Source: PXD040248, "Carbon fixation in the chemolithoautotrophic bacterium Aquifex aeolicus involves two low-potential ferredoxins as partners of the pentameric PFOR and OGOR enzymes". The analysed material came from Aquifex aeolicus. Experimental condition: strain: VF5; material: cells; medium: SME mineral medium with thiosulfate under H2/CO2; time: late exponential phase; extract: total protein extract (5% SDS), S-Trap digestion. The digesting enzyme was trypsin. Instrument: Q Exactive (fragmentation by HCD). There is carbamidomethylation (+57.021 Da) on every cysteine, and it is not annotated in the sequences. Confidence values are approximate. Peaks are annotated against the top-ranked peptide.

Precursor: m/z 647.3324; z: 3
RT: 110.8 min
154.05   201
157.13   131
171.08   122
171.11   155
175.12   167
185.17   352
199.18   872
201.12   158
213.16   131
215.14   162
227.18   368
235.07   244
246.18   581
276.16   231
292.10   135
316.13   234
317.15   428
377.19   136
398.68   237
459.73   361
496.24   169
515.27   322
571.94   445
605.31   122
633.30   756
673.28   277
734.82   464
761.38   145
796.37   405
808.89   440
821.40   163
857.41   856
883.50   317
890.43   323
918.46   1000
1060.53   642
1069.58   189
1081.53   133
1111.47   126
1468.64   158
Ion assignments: a2 199.18, b2 227.18, y2 246.18, y8^2+ 459.73, internal-PPTAE 496.24, y15^3+ 571.94, internal-PPTAEH 633.30, internal-PSMLED 673.28, y14^2+ 808.89, y7 821.40, y15^2+ 857.41, y8 918.46, y9 1081.53
Candidate: LIPPTAEHYPSMLEDVK - very likely, 90%
Error: -0.4 ppm
Cleavages seen: 6 of 16
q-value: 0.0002
Species: Aquifex aeolicus